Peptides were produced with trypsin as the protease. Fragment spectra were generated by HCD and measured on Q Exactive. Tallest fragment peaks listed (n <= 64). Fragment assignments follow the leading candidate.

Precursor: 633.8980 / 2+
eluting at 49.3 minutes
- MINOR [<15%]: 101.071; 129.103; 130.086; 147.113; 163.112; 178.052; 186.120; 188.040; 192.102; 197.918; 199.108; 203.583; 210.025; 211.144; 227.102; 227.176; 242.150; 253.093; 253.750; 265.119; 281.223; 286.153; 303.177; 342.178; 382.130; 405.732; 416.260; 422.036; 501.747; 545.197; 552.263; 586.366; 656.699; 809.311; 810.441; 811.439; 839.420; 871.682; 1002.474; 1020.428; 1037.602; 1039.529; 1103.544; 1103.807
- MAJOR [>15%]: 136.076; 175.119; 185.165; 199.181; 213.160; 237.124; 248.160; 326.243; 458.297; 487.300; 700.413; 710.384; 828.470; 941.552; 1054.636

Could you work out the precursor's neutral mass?
Taking the proton mass 1.00728 off the m/z and then multiplying by 2 gives 1265.781 Da.

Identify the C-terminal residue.
Arginine (R).

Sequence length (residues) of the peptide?
11 amino acid residues.

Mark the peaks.
  175.119 y1 +R
  303.177 y2 +Q
  416.260 y3 +L
  487.300 y4 +A
  586.366 y5 +V
  700.413 y6 +N
  828.470 y7 +Q
  941.552 y8 +L
  1054.636 y9 +L
  213.160 b2 +IV
  326.243 b3 +L
  286.153 y2-NH3
  811.439 y7-NH3
  1037.602 y9-NH3
  185.165 a2
  199.181 LL-CO internal
  227.176 LL internal
  242.150 LQ internal
  342.178 QNV internal
  101.071 Imm-Q

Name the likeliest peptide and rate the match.
1) IVLLQNVALQR 99%

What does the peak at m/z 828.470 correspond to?
The ion observed at m/z 828.470 is y7. It represents the last 7 residues (QNVALQR), charge 1+.